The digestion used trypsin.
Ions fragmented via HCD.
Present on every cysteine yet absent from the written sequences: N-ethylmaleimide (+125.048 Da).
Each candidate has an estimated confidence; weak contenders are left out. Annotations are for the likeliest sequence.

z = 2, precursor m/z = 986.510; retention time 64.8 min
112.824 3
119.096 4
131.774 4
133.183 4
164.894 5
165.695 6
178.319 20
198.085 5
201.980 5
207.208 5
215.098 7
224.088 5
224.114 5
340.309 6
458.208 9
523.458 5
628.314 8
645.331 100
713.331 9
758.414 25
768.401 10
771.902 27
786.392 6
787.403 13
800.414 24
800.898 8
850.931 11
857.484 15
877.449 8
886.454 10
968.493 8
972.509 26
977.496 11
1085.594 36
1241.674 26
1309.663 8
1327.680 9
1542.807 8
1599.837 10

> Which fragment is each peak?
645.33 [y6+], 758.41 [y7+], 857.48 [y8+], 972.51 [y9+], 1085.59 [y10+], 1241.67 [y12+], 1542.81 [y15+], 771.90 [y15++], 800.41 [y16++], 850.93 [y17++], 886.45 [y18++], 1327.68 [b14+], 877.45 [y18-H2O++], 713.33 [b8-H2O+], 977.50 [prec-H2O++], 458.21 [int(PGM(ox)GV)]

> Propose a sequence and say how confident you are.
#1 VTATGPGM(ox)GVIDVIPNATSR 99%

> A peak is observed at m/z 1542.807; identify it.
The peak at m/z 1542.807 comes from y15+, that is, the last 15 residues (PGMGVIDVIPNATSR), charge 1+.

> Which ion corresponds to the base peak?
The peak at m/z 645.331 is assigned to y6+, which represents the last 6 residues (PNATSR), charge 1+.

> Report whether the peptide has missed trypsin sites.
None.